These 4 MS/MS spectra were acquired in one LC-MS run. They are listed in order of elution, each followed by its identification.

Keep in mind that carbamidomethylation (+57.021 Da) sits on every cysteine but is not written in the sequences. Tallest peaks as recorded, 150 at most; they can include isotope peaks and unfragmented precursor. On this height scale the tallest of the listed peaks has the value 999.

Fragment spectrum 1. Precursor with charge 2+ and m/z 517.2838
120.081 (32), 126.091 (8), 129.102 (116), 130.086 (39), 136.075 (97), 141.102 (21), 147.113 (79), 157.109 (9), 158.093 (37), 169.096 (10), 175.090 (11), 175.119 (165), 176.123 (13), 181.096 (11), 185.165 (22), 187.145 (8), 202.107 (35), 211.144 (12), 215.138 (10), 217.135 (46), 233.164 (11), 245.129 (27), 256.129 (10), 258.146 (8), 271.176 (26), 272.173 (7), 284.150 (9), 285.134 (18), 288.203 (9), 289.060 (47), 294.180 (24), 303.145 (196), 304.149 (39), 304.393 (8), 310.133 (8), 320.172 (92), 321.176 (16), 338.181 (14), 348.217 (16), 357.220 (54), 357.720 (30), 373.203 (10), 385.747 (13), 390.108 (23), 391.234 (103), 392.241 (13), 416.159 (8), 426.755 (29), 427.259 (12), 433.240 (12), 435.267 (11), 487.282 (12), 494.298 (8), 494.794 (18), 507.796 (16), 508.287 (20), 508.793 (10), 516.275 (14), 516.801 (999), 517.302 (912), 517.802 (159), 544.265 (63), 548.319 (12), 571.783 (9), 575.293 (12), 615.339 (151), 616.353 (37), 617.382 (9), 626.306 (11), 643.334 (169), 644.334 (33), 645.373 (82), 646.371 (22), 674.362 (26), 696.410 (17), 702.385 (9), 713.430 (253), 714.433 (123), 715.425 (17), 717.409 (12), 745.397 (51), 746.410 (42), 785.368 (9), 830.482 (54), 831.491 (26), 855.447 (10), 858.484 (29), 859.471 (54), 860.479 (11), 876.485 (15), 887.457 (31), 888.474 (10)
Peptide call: RAMGGAVPFK
P(correct): 90%
Peak assignments: 120.08 = immonium F; 129.10 = y1-H2O; 130.09 = y1-NH3; 147.11 = y1; 294.18 = y2; 391.23 = y3; 392.24 = y3 isotope; 544.27 = b6; 615.34 = a7; 626.31 = b7-NH3; 643.33 = b7; 644.33 = b7 isotope; 887.46 = b9
Another precursor seems to contribute: YRPGTVALR, charge 2, m/z 516.80; its peaks: 175.12 = y1; 288.20 = y2; 320.17 = b2; 575.29 = b5; 674.36 = b6; 713.43 = y7; 745.40 = b7; 858.48 = b8

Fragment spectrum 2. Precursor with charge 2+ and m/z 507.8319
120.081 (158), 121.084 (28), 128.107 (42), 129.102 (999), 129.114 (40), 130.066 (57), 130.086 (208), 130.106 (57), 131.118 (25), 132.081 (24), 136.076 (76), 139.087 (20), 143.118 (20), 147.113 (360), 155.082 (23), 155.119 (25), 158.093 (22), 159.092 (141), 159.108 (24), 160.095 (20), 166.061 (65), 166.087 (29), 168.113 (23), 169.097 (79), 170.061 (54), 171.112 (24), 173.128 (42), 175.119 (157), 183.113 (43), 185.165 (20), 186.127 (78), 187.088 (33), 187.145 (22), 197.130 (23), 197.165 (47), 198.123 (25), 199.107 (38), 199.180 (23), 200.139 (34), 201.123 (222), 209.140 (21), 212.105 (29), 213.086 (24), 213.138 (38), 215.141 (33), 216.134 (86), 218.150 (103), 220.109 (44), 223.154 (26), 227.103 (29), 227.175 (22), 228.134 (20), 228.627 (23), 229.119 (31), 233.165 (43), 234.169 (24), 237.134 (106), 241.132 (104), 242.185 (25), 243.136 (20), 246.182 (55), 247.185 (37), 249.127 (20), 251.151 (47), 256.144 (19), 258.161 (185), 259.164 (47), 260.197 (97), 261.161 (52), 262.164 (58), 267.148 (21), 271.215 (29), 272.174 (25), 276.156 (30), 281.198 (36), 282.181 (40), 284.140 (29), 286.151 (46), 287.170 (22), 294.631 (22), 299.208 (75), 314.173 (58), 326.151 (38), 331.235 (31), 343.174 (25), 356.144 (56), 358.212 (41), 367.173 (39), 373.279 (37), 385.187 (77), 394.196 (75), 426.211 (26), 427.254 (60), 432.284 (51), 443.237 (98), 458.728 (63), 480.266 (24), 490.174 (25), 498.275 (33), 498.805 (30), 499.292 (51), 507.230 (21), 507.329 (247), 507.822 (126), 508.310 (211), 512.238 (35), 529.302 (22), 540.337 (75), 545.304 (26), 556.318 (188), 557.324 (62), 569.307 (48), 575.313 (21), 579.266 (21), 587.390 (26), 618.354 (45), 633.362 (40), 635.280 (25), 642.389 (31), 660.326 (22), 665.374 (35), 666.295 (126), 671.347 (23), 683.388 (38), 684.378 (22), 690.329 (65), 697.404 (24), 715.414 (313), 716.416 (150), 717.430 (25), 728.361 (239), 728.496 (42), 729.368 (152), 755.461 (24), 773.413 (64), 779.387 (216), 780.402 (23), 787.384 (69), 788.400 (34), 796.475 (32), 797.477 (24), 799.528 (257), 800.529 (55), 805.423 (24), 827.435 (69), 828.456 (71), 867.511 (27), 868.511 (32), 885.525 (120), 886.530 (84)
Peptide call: SKAELLLLK
P(correct): 90%
Peak assignments: 129.10 = y1-H2O; 130.09 = y1-NH3; 147.11 = y1; 198.12 = b2-H2O; 199.11 = b2-NH3; 216.13 = b2; 242.19 = y2-H2O; 256.14 = b5-H2O²⁺; 260.20 = y2; 287.17 = b3; 373.28 = y3; 529.30 = b5; 642.39 = b6; 728.50 = y6; 755.46 = b7; 799.53 = y7; 800.53 = y7 isotope
Another precursor seems to contribute: KGLPWTLAK, charge 2, m/z 507.31; its peaks: 218.15 = y2; 299.21 = b3; 331.24 = y3; 432.28 = y4; 683.39 = b6; 715.41 = y6; 796.48 = b7; 867.51 = b8; 885.53 = y8

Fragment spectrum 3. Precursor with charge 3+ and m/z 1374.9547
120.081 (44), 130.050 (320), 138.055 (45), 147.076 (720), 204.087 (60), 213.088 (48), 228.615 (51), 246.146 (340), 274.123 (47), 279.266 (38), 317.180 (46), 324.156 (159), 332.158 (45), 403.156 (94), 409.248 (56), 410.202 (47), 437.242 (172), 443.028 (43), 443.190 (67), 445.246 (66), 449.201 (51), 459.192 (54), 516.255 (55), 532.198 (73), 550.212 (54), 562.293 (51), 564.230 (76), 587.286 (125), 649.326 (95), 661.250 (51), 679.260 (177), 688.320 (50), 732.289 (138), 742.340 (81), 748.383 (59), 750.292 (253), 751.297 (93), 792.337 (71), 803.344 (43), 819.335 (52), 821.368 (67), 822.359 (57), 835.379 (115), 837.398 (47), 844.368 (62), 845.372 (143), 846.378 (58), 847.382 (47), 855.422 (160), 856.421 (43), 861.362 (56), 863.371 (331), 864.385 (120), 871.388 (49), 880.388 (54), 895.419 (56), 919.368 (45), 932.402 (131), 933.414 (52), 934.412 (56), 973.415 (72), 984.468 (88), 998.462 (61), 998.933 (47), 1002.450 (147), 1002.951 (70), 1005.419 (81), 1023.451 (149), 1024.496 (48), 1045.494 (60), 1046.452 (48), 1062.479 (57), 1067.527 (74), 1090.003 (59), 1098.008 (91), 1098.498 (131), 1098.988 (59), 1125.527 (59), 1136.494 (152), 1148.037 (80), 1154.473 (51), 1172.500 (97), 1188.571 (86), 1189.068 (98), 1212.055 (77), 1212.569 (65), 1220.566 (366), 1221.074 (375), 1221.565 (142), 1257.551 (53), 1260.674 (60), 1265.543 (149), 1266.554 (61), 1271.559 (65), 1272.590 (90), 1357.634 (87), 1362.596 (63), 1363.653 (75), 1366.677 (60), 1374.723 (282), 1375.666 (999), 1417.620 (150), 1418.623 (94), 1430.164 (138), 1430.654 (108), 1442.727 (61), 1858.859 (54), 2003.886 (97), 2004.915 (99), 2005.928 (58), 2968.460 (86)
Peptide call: ADDTFEALCIEPFSSPPELPDVM[Oxidation]KPQDSGSSANEQAVQ
P(correct): 90%
Peak assignments: 120.08 = immonium F; 130.05 = y1-NH3; 147.08 = y1; 213.09 = int. PD; 246.15 = y2; 274.12 = int. LC; 317.18 = y3; 324.16 = int. PPE; 332.16 = int. PFS; 437.24 = int. PPEL; 443.19 = int. ANEQ; 445.25 = y4; 449.20 = int. TFEA; 459.19 = int. PDVM[Oxidation]; 532.20 = b5-H2O; 550.21 = b5; 587.29 = int. PDVM[Oxidation]K; 661.25 = b6-H2O; 679.26 = b6; 688.32 = y6; 732.29 = b7-H2O; 742.34 = y7-NH3; 750.29 = b7; 751.30 = b7 isotope; 835.38 = a8; 845.37 = b8-H2O; 846.38 = b8-H2O isotope; 847.38 = b8-H2O 2nd isotope; 863.37 = b8; 973.42 = y10-NH3; 1002.45 = y19²⁺; 1002.95 = y19²⁺ isotope; 1136.49 = b10; 1188.57 = y23-CH4SO²⁺; 1189.07 = y23-CH4SO²⁺ isotope; 1212.06 = y23-NH3²⁺; 1220.57 = y23²⁺; 1221.07 = y23²⁺ isotope; 1265.54 = b11; 1266.55 = b11 isotope; 1362.60 = b12; 1417.62 = y14; 1418.62 = y14 isotope; 2003.89 = y19

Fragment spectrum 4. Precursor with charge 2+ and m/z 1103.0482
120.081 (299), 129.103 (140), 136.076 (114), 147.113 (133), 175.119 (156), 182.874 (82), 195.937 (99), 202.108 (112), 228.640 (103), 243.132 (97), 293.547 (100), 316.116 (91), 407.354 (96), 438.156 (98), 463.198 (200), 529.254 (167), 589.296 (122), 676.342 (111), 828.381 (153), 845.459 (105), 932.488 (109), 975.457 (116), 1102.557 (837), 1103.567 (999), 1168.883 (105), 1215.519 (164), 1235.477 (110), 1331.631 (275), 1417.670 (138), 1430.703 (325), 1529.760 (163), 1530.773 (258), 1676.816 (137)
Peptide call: SVDNLFVVVQEFQDYQFK
P(correct): 90%
Peak assignments: 120.08 = immonium F; 129.10 = y1-H2O; 136.08 = immonium Y; 147.11 = y1; 529.25 = b5; 676.34 = b6; 828.38 = y6; 975.46 = y7; 1215.52 = y9-NH3; 1331.63 = y10; 1430.70 = y11; 1529.76 = y12; 1530.77 = y12 isotope; 1676.82 = y13

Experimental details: Source organism: Homo sapiens. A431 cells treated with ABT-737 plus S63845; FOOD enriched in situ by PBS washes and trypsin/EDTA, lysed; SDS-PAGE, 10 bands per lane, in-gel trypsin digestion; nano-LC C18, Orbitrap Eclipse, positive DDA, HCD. Sample details: strain: A431; treatment: BH3-mimetic cocktail (ABT-737 plus S63845); dose: 2.5 µM ABT-737, 0.5 µM S63845. Protease for the digest: trypsin. How were the spectra acquired? On Orbitrap Eclipse, using HCD.